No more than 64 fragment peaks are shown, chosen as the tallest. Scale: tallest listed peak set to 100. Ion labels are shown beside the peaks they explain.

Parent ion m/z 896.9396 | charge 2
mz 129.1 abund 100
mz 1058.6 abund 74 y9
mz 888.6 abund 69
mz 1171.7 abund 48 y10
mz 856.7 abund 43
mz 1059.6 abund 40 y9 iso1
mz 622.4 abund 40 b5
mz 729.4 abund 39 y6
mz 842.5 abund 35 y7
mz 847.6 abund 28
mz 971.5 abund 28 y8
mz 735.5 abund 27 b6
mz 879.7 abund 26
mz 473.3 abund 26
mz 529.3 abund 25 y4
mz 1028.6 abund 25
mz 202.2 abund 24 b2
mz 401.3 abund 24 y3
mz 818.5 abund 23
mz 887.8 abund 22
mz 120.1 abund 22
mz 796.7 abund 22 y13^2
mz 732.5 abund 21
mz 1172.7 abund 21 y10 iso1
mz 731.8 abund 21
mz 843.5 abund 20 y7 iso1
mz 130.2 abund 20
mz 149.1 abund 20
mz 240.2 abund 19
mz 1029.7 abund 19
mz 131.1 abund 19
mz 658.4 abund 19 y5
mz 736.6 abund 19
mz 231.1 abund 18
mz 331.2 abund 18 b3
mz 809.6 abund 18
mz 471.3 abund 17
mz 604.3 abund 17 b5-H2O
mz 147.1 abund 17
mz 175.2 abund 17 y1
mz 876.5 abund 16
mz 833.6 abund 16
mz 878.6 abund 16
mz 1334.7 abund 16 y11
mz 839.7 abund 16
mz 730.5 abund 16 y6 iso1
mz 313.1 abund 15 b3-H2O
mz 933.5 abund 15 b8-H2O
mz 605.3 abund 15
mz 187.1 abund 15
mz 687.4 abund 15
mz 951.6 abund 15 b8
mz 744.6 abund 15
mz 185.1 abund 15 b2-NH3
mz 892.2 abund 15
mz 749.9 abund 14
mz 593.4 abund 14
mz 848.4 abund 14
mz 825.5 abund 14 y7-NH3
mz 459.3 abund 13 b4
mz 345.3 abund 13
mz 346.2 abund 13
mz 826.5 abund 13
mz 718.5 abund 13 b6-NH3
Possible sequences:
1. NSEKYLSELAEQPER | 0.99
Molecular formula: C76H121N21O29; Calculated monoisotopic mass: 1791.8639 Da; Precursor error: +0.4 ppm; Share of listed intensity explained: 44%; From protein: Histone acetyltransferase KAT8 (KAT8, Q9H7Z6); Residues: 122-136; Taxon: Homo sapiens

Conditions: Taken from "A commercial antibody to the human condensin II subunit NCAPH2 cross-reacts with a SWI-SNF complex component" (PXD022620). Organism(s): Homo sapiens. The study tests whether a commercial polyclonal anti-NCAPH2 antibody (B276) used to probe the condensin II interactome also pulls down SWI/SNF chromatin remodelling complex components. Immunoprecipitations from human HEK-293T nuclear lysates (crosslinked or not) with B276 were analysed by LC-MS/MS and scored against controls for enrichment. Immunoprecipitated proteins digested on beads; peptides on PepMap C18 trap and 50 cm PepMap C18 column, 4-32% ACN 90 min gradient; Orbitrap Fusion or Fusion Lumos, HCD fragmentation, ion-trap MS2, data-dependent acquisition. Conditions of this sample: extract: on-bead tryptic digest of immunoprecipitate; method: Orbitrap Fusion. Protease for the digest: trypsin. Precursor fragmentation: HCD. MS2 resolution: low (0.5 m/z tolerance).